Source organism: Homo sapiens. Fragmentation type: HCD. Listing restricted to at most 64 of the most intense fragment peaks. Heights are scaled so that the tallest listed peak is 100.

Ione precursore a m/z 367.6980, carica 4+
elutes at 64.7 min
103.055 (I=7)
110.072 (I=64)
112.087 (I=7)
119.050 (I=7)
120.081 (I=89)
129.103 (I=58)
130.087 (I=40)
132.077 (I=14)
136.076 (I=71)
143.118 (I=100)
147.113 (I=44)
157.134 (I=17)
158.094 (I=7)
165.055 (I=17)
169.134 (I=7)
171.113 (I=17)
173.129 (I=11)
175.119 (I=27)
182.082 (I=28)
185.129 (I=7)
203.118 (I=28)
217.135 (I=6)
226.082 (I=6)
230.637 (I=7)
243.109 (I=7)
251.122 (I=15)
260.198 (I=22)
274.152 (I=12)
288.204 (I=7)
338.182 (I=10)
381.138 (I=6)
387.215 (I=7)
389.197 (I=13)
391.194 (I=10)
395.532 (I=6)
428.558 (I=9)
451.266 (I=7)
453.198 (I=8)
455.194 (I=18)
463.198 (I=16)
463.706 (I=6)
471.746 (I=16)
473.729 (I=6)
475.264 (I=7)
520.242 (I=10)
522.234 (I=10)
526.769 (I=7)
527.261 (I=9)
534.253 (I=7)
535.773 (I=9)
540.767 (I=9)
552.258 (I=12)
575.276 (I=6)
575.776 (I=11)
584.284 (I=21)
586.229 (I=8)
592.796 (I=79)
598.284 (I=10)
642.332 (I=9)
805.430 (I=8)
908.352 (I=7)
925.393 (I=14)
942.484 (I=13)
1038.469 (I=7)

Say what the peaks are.
mz,ion
110.07,imm. H
112.09,imm. R-NH3
129.10,y1-H2O+
130.09,y1-NH3+
147.11,y1+
157.13,a2+
185.13,b2+
260.20,y2+
395.53,y9+++
428.56,y10+++
471.75,y7++
526.77,y8-H2O++
527.26,y8-NH3++
535.77,y8++
584.28,y9-NH3++
592.80,y9++
642.33,y10++
805.43,y6+
942.48,y7+

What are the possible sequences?
IAVNQHMREEIK
Probability: 99%
Competing matches: none

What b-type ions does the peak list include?
b2.

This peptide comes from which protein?
UDP-glucose:glycoprotein glucosyltransferase 2 (UGGT2, Q9NYU1), residues 349 to 360.